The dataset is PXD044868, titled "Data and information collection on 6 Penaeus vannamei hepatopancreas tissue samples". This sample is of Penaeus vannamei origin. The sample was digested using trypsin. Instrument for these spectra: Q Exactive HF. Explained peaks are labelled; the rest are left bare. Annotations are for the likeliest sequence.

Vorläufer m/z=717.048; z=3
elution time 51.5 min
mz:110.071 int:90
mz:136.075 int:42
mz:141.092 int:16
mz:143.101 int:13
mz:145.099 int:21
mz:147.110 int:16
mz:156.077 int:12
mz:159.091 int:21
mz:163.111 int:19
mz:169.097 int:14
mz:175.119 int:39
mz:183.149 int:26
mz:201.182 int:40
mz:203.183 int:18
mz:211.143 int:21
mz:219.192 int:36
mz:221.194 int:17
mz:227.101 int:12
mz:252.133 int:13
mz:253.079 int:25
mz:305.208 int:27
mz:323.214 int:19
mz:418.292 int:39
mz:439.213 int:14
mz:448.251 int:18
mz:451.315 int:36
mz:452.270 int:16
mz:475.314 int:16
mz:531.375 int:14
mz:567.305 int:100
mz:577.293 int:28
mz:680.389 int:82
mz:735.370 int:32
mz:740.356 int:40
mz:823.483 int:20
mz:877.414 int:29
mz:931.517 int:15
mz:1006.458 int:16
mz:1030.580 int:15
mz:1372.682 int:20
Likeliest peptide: none found
Precursor neutral mass: 2148.122 Da